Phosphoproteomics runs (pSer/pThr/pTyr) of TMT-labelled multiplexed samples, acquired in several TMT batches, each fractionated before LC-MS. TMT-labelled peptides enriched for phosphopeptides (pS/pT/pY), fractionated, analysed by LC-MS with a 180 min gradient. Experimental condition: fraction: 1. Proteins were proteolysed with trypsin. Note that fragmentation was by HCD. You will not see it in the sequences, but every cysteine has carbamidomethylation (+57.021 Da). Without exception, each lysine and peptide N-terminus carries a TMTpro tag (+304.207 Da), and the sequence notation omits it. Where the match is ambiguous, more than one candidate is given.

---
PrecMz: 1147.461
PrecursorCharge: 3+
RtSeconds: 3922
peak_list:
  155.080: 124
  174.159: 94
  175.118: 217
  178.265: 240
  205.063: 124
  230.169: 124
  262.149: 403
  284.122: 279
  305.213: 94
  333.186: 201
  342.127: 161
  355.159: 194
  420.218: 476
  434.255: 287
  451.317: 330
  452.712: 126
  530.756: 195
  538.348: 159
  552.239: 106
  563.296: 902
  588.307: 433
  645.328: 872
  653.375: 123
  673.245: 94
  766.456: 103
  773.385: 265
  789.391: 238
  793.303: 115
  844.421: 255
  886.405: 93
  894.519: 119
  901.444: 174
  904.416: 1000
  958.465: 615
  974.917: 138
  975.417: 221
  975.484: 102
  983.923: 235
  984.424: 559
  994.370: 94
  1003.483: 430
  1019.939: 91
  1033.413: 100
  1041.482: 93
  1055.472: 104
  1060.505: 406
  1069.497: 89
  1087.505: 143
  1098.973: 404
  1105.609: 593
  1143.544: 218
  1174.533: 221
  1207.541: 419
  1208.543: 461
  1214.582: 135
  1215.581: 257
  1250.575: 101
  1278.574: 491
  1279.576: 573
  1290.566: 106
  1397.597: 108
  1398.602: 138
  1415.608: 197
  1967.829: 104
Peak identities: [(175.118, "y1 +R"), (262.149, "y2 +S"), (333.186, "y3 +A"), (420.218, "y4 +S"), (588.307, "y6 +PA"), (645.328, "y7 +G"), (773.385, "y8 +Q"), (844.421, "y9 +A"), (901.444, "y10 +G"), (958.465, "y11 +G"), (1087.505, "y12 +E"), (1174.533, "y13 +S"), (434.255, "b1 +E"), (563.296, "b2 +E"), (789.391, "b4 +PE"), (904.416, "b5 +D"), (1003.483, "b6 +V"), (1060.505, "b7 +G"), (1207.541, "b8 +M[Oxidation]"), (1278.574, "b9 +A"), (1069.497, "y12-H2O"), (1415.608, "y16-H3PO4"), (886.405, "b5-H2O"), (1143.544, "b8-CH4SO"), (1214.582, "b9-CH4SO"), (975.484, "a6"), (1250.575, "a9"), (155.080, "PG internal"), (205.063, "GM[Oxidation] internal"), (284.122, "PGE internal"), (342.127, "PED internal"), (355.159, "APGE internal"), (305.213, "whole tag"), (1208.543, "b8 M+1"), (1279.576, "b9 M+1")]
Candidates, best first:
* EEPEDVGM[Oxidation]APGEAS[Phospho]QGS[Phospho]DSEGGAQGPASASR, very likely
* EEPEDVGM[Oxidation]APGEAS[Phospho]QGSDS[Phospho]EGGAQGPASASR, long shot
Modifications: oxidation on M8, phosphorylation on S14 and phosphorylation on S17
Molecular formula: C124[13C]7H209N37[15N]2O63P2S
Intensity explained: 68%
Bonds covered: 20 of 30
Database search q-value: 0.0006
Observed mass: 3439.361 Da